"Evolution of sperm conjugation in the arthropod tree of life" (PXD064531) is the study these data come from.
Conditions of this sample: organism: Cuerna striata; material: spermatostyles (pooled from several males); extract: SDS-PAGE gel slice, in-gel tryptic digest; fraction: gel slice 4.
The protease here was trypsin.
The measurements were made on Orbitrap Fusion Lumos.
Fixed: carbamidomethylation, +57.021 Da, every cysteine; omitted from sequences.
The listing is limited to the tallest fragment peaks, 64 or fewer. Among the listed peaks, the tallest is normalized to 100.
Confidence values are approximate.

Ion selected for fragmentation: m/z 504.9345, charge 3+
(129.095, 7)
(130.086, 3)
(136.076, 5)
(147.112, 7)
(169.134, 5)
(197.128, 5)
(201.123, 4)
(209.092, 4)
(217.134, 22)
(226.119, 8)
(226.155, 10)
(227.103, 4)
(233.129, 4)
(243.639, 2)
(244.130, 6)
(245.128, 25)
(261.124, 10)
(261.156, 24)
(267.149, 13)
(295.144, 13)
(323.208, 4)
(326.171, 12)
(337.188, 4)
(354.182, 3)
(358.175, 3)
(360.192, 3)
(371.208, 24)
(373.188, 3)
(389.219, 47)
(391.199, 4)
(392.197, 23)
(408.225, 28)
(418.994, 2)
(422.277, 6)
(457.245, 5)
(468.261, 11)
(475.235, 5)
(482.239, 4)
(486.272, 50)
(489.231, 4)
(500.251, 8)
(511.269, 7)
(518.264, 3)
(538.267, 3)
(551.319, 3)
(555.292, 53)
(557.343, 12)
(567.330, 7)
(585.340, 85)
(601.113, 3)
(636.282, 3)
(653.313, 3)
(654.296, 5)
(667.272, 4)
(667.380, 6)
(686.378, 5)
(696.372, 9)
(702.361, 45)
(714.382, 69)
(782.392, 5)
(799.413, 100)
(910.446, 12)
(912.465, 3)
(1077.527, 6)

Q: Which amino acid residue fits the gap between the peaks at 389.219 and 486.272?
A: Difference 97.053, in line with proline (P) (residue mass 97.053).

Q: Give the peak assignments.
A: 147.112 (y1 +K), 261.156 (y2 +N), 408.225 (y3 +F), 555.292 (y4 +F), 702.361 (y5 +F), 799.413 (y6 +P), 226.155 (b2 +KP), 389.219 (b3 +Y), 486.272 (b4 +P), 243.639 (b4^2), 585.340 (b5 +V), 714.382 (b6 +E), 130.086 (y1-NH3), 244.130 (y2-NH3), 391.199 (y3-NH3), 538.267 (y4-NH3), 782.392 (y6-NH3), 910.446 (y7-H2O), 371.208 (b3-H2O), 468.261 (b4-H2O), 567.330 (b5-H2O), 696.372 (b6-H2O), 557.343 (a5), 169.134 (internal PV-CO), 197.128 (internal PV), 209.092 (internal EP-H2O), 217.134 (internal PF-CO), 227.103 (internal EP), 233.129 (internal PY-CO), 245.128 (internal PF), 261.124 (internal PY), 267.149 (internal FF-CO), 295.144 (internal FF), 326.171 (internal PVE), 358.175 (internal PYP), 360.192 (internal YPV), 392.197 (internal PFF), 457.245 (internal PYPV), 489.231 (internal YPVE), 653.313 (internal PFFFN), 136.076 (immonium Y)

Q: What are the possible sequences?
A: KPYPVEPFFFNK - 99%

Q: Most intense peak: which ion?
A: The peak at m/z 799.413 comes from y6, that is, the last 6 residues (PFFFNK), charge 1+.

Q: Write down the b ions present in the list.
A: b2, b3, b4, b5 and b6.

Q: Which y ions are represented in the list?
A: y1, y2, y3, y4, y5 and y6.

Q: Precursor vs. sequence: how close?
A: Theoretical m/z = 504.9344, thus error = +0.3 ppm.